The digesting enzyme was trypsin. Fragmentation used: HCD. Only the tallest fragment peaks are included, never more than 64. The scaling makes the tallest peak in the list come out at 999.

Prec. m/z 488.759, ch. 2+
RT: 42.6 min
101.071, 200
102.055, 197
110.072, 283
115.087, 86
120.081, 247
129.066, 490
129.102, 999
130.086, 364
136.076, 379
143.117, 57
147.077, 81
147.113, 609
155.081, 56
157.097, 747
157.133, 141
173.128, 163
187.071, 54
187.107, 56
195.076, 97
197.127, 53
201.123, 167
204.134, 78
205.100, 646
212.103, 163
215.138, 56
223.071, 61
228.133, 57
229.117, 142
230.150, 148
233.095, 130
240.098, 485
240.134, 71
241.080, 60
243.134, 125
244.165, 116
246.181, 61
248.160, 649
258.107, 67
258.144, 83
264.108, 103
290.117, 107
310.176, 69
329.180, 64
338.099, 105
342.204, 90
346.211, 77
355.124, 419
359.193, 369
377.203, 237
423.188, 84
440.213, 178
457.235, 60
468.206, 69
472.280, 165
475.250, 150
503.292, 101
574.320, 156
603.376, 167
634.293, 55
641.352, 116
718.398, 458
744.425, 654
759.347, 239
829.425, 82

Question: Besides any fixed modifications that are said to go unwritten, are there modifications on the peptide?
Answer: No, nothing to report.

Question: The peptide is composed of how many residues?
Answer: 9 residues long.

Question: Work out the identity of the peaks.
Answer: Imm-Q at 101.071 | Imm-E at 102.055 | y1-H2O at 129.102 | y1-NH3 at 130.086 | y1 at 147.113 | y2-NH3 at 201.123 | a2 at 205.100 | b2 at 233.095 | b3 at 290.117 | y3-NH3 at 329.180 | internal LVE at 342.204 | y3 at 346.211 | y4-H2O at 457.235 | y4 at 475.250 | y5 at 574.320 | y7 at 744.425

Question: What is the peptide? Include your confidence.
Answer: TMGLVEQAK
Confidence: 99%